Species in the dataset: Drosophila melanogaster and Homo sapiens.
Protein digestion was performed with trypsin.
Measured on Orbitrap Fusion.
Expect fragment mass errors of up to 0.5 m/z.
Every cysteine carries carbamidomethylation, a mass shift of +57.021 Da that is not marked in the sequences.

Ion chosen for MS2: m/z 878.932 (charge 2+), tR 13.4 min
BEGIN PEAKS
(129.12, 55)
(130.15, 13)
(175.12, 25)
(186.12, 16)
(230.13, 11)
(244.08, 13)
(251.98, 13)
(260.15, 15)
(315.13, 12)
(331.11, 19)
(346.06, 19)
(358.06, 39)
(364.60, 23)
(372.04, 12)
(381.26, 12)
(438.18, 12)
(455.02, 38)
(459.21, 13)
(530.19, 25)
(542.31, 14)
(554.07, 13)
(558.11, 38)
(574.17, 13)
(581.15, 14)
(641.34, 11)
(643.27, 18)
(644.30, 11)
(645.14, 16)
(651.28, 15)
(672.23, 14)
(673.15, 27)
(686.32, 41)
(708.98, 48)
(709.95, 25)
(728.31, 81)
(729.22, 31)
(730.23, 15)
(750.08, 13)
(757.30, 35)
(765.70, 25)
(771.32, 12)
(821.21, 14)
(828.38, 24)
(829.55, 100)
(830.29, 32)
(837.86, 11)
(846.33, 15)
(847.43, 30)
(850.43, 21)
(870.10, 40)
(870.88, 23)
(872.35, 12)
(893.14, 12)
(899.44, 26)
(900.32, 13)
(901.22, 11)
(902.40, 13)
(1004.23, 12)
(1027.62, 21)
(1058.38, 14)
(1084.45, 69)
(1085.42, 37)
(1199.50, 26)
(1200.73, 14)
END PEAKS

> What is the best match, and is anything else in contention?
GKGDAEDGGAAAAGQVAGVR, probability 99%

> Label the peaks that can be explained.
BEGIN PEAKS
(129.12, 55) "none"
(130.15, 13) "none"
(175.12, 25) "y1"
(186.12, 16) "b2"
(230.13, 11) "none"
(244.08, 13) "none"
(251.98, 13) "none"
(260.15, 15) "none"
(315.13, 12) "none"
(331.11, 19) "y3"
(346.06, 19) "none"
(358.06, 39) "b4"
(364.60, 23) "none"
(372.04, 12) "none"
(381.26, 12) "none"
(438.18, 12) "none"
(455.02, 38) "none"
(459.21, 13) "none"
(530.19, 25) "a6"
(542.31, 14) "none"
(554.07, 13) "none"
(558.11, 38) "b6"
(574.17, 13) "none"
(581.15, 14) "none"
(641.34, 11) "none"
(643.27, 18) "none"
(644.30, 11) "none"
(645.14, 16) "a7"
(651.28, 15) "none"
(672.23, 14) "none"
(673.15, 27) "b7"
(686.32, 41) "y7"
(708.98, 48) "none"
(709.95, 25) "none"
(728.31, 81) "none"
(729.22, 31) "none"
(730.23, 15) "b8"
(750.08, 13) "none"
(757.30, 35) "y8"
(765.70, 25) "none"
(771.32, 12) "none"
(821.21, 14) "none"
(828.38, 24) "y9"
(829.55, 100) "none"
(830.29, 32) "none"
(837.86, 11) "none"
(846.33, 15) "none"
(847.43, 30) "none"
(850.43, 21) "y19^2+"
(870.10, 40) "precursor-H2O^2+"
(870.88, 23) "none"
(872.35, 12) "none"
(893.14, 12) "none"
(899.44, 26) "y10"
(900.32, 13) "y10 iso1"
(901.22, 11) "none"
(902.40, 13) "none"
(1004.23, 12) "none"
(1027.62, 21) "none"
(1058.38, 14) "none"
(1084.45, 69) "y13"
(1085.42, 37) "y13 iso1"
(1199.50, 26) "y14"
(1200.73, 14) "none"
END PEAKS